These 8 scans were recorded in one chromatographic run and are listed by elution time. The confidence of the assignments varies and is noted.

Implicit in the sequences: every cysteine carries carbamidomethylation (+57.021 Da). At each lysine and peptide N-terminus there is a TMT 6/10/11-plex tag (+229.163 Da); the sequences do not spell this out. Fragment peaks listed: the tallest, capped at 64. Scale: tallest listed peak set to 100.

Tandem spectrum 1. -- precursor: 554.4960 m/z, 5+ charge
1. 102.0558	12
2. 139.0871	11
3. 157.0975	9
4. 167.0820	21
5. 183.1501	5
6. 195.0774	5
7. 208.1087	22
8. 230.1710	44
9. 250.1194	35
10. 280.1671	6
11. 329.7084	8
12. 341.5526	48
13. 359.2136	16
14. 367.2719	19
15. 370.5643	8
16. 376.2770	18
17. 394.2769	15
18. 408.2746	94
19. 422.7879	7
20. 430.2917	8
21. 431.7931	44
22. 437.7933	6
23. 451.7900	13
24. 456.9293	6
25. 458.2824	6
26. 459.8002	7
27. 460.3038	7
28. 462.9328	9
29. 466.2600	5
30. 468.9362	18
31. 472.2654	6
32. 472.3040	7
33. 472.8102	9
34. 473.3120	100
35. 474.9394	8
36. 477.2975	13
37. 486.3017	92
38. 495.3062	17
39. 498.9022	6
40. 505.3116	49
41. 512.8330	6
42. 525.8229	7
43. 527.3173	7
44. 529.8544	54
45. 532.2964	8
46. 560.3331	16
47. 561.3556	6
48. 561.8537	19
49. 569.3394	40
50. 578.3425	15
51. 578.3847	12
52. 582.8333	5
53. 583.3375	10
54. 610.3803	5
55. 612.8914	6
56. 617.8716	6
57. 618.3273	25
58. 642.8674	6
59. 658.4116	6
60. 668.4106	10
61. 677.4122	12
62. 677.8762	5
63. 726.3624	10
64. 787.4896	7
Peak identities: y1+ +K 376.28 | y2++ +K 367.27 | y3++ +E 431.79 | y4++ +M(ox) 505.31 | y5++ +L 561.85 | y6++ +P 610.38 | b1+ +E 359.21 | b2+ +V 458.28 | b3++ +K 408.27 | b4++ +S 451.79 | y3-H2O++ 422.79 | y4-CH4SO++ 473.31 | y5-CH4SO++ 529.85 | y6-CH4SO++ 578.38 | b5-H3PO4++ 486.30 | b7-H3PO4++ 578.34 | b7-H2O++ 618.33 | b8-H3PO4++ 642.87 | b9-H3PO4++ 726.36 | a2+ 430.29 | imm(E) 102.06 | intact tag 230.17
Shortlist:
- EVKSS(ph)PSES(ph)PLM(ox)EKK: 0.65
- EVKSSPS(ph)ES(ph)PLM(ox)EKK: 0.20
- EVKSS(ph)PS(ph)ESPLM(ox)EKK: 0.10
From protein: Sodium-dependent phosphate transporter 1 (Slc20a1, Q61609)

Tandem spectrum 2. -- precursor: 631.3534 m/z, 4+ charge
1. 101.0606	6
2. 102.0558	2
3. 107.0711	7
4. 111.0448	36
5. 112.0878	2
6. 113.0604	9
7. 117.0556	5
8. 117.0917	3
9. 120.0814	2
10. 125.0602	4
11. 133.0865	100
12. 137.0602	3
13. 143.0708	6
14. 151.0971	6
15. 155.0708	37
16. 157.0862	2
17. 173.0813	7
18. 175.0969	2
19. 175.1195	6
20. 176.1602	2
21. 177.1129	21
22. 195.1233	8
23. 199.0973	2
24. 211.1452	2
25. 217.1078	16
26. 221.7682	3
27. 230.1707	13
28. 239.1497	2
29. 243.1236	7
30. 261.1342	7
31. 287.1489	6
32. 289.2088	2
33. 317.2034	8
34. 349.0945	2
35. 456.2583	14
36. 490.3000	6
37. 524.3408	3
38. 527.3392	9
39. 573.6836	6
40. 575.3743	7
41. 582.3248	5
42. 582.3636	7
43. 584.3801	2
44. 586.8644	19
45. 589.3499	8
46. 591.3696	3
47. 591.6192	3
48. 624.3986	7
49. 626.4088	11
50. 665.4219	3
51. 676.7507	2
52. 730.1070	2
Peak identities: y1+ +R 175.12 | y4+ +PPS 456.26 | b1+ +S 317.20 | b3+ +PL 527.34 | b4+ +V 626.41 | y7-H3PO4++ 490.30 | y9-H3PO4++ 589.35 | b7-H3PO4++ 575.37 | a1+ 289.21 | imm(R-NH3) 112.09 | intact tag 230.17
Shortlist:
- SPLVPKS(ph)PTPKS(ph)PPSR: 0.75
- SPLVPKSPT(ph)PKS(ph)PPSR: 0.05
- another sequence or form: 0.20
From protein: Alpha-parvin (Parva, Q9EPC1)

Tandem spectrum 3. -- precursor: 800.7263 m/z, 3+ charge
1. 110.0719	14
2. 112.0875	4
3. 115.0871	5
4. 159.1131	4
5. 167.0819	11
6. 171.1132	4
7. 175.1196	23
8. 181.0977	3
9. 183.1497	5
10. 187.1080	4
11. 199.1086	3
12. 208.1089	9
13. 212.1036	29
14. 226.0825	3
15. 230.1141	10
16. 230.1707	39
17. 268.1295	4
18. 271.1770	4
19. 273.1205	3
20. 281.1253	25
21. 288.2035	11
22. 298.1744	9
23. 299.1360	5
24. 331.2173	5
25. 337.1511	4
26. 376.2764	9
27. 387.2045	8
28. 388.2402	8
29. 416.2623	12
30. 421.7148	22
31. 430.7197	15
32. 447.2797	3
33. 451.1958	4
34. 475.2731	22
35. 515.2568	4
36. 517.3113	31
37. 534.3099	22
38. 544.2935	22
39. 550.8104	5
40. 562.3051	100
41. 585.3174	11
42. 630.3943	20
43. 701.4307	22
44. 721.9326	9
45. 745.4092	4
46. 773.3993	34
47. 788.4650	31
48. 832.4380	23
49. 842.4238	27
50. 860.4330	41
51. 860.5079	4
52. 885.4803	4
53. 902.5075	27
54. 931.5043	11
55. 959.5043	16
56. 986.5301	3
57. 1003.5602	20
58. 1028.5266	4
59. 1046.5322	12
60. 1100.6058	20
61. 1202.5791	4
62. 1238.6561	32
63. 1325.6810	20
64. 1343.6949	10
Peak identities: y1+ +R 175.12 | y2+ +L 288.20 | y3+ +Q 416.26 | y4+ +T 517.31 | y5+ +I 630.39 | y6+ +A 701.43 | y7+ +S 788.47 | y8+ +N 902.51 | y9+ +T 1003.56 | y10+ +P 1100.61 | y10++ 550.81 | b1+ +T 331.22 | b2+ +G 388.24 | b3+ +S 475.27 | b4+ +S 562.31 | b6+ +PN 773.40 | b7+ +S 860.43 | b8+ +V 959.50 | b9+ +S 1046.53 | y2-NH3+ 271.18 | y8-NH3+ 885.48 | y9-NH3+ 986.53 | y11-H3PO4++ 585.32 | y13-H3PO4+ 1343.69 | b4-H2O+ 544.29 | b7-H2O+ 842.42 | b9-H2O+ 1028.53 | b11-H3PO4+ 1202.58 | a3+ 447.28 | a4+ 534.31 | a6+ 745.41 | a7+ 832.44 | a8+ 931.50 | int. SV-CO 159.11 | int. PT-CO 171.11 | int. PT-H2O 181.10 | int. SV 187.11 | int. PT 199.11 | int. PN 212.10 | int. TQ 230.11 | int. NSA 273.12 | int. SPN-H2O 281.13 | int. SPN 299.14 | imm(R-NH3) 112.09 | intact tag 230.17
Shortlist:
- TGSSPNSVSSS(ph)PTNSAITQLR: 0.95
Intensity explained: 80%
From protein: Zinc finger E-box-binding homeobox 2 (Zeb2, Q9R0G7)

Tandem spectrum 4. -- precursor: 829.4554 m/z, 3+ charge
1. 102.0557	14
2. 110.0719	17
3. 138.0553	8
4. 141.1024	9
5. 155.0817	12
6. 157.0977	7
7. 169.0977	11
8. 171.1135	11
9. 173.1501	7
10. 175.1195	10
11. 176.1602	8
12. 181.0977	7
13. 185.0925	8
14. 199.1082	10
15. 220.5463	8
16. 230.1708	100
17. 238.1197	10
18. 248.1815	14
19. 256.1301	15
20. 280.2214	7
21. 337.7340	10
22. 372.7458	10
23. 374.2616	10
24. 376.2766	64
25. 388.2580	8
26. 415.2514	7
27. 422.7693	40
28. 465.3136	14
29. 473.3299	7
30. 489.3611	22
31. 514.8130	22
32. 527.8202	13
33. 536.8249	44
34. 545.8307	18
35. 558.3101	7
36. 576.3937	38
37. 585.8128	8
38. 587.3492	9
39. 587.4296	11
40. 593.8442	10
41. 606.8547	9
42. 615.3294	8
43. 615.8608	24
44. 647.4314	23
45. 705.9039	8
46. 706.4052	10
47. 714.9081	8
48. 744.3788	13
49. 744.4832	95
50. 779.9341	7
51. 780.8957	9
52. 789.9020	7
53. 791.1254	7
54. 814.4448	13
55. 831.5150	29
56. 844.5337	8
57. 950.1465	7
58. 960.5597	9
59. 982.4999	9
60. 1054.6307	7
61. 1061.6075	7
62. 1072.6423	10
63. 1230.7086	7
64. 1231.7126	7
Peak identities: y1+ +K 376.28 | y2+ +L 489.36 | y3+ +S 576.39 | y4+ +A 647.43 | y5+ +P 744.48 | y5++ 372.75 | y6+ +S 831.52 | y7+ +E 960.56 | y8+ +T 1061.61 | b1+ +K 587.43 | b2++ +S 337.73 | b3++ +T 388.26 | b6++ +S(ph)ID 585.81 | b4-H3PO4+ 844.53 | b4-H3PO4++ 422.77 | b6-H3PO4+ 1072.64 | b6-H3PO4++ 536.82 | b7-H3PO4++ 587.35 | b8-H3PO4+ 1230.71 | b8-H3PO4++ 615.86 | b10-H3PO4++ 714.91 | int. PA-CO 141.10 | int. GP 155.08 | int. SP-CO 157.10 | int. PA 169.10 | int. PT-CO 171.11 | int. PT-H2O 181.10 | int. SP 185.09 | int. PT 199.11 | int. TGP-H2O 238.12 | int. TGP 256.13 | imm(E) 102.06 | intact tag 230.17 | b8-H3PO4+ M+1 1231.71
Shortlist:
- KSTS(ph)IDTGPTESPASLK: 0.95
Intensity explained: 70%
From protein: Intersectin-1 (Itsn1, Q9Z0R4)

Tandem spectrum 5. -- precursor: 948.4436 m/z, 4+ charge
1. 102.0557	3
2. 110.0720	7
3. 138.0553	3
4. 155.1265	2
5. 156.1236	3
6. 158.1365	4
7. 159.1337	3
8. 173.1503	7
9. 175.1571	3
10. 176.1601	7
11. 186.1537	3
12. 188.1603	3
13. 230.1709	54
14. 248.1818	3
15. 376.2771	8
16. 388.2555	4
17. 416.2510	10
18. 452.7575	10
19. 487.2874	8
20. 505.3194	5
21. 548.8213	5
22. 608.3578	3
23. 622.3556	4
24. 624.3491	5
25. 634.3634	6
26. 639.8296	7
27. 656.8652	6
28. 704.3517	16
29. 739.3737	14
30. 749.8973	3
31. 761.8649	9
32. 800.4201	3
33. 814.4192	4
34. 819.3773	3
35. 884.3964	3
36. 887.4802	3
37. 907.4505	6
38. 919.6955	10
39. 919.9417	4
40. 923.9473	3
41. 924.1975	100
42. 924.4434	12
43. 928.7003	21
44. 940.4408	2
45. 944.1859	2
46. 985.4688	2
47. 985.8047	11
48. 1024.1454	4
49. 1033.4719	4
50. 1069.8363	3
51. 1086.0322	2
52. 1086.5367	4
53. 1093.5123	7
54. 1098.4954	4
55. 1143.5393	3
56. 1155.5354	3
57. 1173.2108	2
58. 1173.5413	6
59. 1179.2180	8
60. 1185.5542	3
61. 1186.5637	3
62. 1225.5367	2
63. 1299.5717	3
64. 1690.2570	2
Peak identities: y1+ +K 376.28 | y2+ +E 505.32 | y3+ +E 634.36 | y5++ +NR 452.76 | y9++ 639.83 | y10++ +E 704.35 | y11++ +D 761.86 | y12++ +D 819.38 | y14++ +IE 940.44 | y16++ +GE 1033.47 | b1+ +W 416.25 | b2+ +A 487.29 | b3+ +H 624.35 | b4+ +D 739.37 | b5++ +K 548.82 | b6++ +F 622.36 | y5-NH3+ 887.48 | y20-H3PO4++ 1225.54 | b7-H3PO4++ 656.87 | b9-H3PO4++ 749.90 | b10-H3PO4++ 814.42 | b12-H3PO4++ 907.45 | b15-H3PO4++ 1086.03 | b16-H3PO4++ 1143.54 | a1+ 388.26 | parent-H3PO4++++ 923.95 | parent-NH3++++ 944.19 | imm(E) 102.06 | imm(H) 110.07 | intact tag 230.17 | b15-H3PO4++ M+1 1086.54
Shortlist:
- WAHDKFS(ph)GEEGEIEDDESGTENREEK: 0.99
Intensity explained: 47%
From protein: Thyroid hormone receptor-associated protein 3 (Thrap3, Q569Z6)

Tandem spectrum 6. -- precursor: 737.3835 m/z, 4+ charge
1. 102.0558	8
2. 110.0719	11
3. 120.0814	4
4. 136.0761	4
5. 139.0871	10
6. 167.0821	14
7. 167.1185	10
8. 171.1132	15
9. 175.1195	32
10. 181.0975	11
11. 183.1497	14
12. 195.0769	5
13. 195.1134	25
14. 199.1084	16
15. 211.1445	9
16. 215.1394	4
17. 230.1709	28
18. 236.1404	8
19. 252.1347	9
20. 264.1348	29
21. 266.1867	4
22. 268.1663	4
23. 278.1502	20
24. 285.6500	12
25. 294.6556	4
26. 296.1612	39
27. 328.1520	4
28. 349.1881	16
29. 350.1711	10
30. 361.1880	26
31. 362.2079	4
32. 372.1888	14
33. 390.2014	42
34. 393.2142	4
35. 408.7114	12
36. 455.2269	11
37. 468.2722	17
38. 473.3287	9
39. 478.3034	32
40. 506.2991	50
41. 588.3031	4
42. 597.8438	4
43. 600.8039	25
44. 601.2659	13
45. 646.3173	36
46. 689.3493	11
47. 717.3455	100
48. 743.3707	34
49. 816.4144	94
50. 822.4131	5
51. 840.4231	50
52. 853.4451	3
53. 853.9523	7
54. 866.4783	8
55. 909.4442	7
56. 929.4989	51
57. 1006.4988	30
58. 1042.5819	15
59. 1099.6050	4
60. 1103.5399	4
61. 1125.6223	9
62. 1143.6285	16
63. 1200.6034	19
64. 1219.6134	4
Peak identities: y1+ +R 175.12 | y6+ 646.32 | y7+ +P 743.37 | y7++ 372.19 | y8+ +P 840.42 | y11++ +PPS(ph) 601.27 | b1+ +C 390.20 | b3+ +PT 588.30 | b4+ +E 717.35 | b5+ +V 816.41 | b6+ +L 929.50 | b7+ +L 1042.58 | b8+ +T 1143.63 | y8-H2O+ 822.41 | y9-H3PO4+ 909.44 | y9-H3PO4++ 455.23 | y10-H3PO4+ 1006.50 | y12-H3PO4+ 1200.60 | y12-H3PO4++ 600.80 | y17-H3PO4++ 853.45 | b8-H2O+ 1125.62 | a1+ 362.21 | a4+ 689.35 | int. PP-CO 167.12 | int. PT-CO 171.11 | int. PT-H2O 181.10 | int. PL-CO 183.15 | int. PP 195.11 | int. PT 199.11 | int. PL 211.14 | int. LT 215.14 | int. TPP-H2O 278.15 | int. TPP 296.16 | int. PTE 328.15 | int. PPTP 393.21 | int. PPTPL 506.30 | imm(E) 102.06 | intact tag 230.17
Shortlist:
- CPTEVLLTPPTPLPPPS(ph)PPPASTDR: 0.99
Intensity explained: 77%
From protein: SH3 and cysteine-rich domain-containing protein 2 (Stac2, Q8R1B0)

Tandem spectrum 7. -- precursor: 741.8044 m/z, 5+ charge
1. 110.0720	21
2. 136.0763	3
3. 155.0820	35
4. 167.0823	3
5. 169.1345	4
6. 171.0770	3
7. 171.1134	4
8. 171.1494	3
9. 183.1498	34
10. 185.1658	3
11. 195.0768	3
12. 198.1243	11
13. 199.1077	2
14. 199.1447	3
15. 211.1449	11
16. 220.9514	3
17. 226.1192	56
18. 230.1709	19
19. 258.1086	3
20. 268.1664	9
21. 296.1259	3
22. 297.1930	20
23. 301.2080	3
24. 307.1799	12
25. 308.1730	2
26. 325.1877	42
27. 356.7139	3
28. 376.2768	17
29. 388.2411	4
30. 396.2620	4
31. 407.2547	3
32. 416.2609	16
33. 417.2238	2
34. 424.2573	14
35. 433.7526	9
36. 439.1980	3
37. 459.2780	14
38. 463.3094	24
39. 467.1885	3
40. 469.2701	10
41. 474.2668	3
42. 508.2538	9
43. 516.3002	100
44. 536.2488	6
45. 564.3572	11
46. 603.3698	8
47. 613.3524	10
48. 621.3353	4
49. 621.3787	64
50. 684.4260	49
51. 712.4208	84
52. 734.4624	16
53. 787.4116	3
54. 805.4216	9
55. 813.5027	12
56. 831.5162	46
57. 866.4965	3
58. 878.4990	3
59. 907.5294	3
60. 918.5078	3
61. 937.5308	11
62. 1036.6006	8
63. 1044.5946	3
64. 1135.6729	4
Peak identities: y1+ +K 376.28 | y2+ +S 463.31 | y3+ +T 564.36 | y4+ +G 621.38 | y5+ +L 734.46 | y6+ +P 831.52 | y6++ 416.26 | b1+ +A 301.21 | b2+ +S 388.24 | b3+ +A 459.28 | b4+ +G 516.30 | b5+ +P 613.35 | b6+ +V 712.42 | b8+ +PG 866.50 | b9+ +A 937.53 | b10+ +V 1036.60 | b11+ +V 1135.67 | b17++ 878.50 | y4-H2O+ 603.37 | y6-H2O+ 813.50 | y6-H2O++ 407.25 | a6+ 684.43 | int. GP 155.08 | int. AV 171.11 | int. VV-CO 171.15 | int. LP-CO 183.15 | int. PT 199.11 | int. VV 199.14 | int. LP 211.14 | int. AGP 226.12 | int. AEG 258.11 | int. PLG 268.17 | int. GLH 308.17 | int. AGPV 325.19 | int. PGAVV 424.26 | imm(H) 110.07 | intact tag 230.17
Shortlist:
- ASAGPVPGAVVIAEGLHPSLPS(ph)PTGNSTPLGTSK: 0.35
- ASAGPVPGAVVIAEGLHPSLPSPTGNST(ph)PLGTSK: 0.25
- ASAGPVPGAVVIAEGLHPSLPSPTGNS(ph)TPLGTSK: 0.15
- ASAGPVPGAVVIAEGLHPS(ph)LPSPTGNSTPLGTSK: 0.10
From protein: TBC1 domain family member 10B (Tbc1d10b, Q8BHL3)

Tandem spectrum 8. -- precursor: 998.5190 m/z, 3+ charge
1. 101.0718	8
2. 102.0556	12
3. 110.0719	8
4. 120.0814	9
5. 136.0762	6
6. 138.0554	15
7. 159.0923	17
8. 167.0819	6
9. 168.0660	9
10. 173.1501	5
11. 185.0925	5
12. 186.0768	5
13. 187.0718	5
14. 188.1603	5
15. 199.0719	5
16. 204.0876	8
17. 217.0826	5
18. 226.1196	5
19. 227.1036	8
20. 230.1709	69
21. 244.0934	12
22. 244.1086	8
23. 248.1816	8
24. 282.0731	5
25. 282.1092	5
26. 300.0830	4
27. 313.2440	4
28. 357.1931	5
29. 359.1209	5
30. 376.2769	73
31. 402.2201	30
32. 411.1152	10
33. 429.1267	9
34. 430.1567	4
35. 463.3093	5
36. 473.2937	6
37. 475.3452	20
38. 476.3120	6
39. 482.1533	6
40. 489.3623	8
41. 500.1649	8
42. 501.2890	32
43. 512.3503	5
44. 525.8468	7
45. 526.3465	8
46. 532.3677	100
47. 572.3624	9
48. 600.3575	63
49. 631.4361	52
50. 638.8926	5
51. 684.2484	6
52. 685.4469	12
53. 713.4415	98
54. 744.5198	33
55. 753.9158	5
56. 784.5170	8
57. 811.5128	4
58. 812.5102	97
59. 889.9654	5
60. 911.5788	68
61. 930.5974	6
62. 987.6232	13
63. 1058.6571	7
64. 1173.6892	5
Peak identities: y1+ +K 376.28 | y2+ +V 475.35 | y3+ +G 532.37 | y4+ +V 631.44 | y5+ +L 744.52 | y6+ +W 930.60 | y7+ +G 987.62 | y8+ +A 1058.66 | y9+ +D 1173.69 | b2+ +GD 402.22 | b3+ +V 501.29 | b4+ +V 600.36 | b5+ +L 713.44 | b6+ +V 812.51 | b7+ +V 911.58 | a3+ 473.29 | a4+ 572.36 | a5+ 685.45 | a6+ 784.52 | int. AD 187.07 | int. SE-H2O 199.07 | int. SE 217.08 | int. DQ 244.09 | int. GW 244.11 | int. GWL 357.19 | int. DQD 359.12 | int. ADQD 430.16 | imm(Q) 101.07 | imm(E) 102.06 | imm(W) 159.09 | intact tag 230.17
Shortlist:
- GDVVLVVPS(ph)DSEADQDAGWLVGVK: 0.50
- GDVVLVVPSDS(ph)EADQDAGWLVGVK: 0.45

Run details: Source species: Mus musculus. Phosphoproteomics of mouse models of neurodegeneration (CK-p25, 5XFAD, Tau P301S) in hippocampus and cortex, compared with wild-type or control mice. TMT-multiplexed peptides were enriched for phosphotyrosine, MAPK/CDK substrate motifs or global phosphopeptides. Sample details: method: TMT labelled, phosphopeptide enrichment, LC-MS/MS. Cleavage enzyme: trypsin. Fragmentation method: HCD.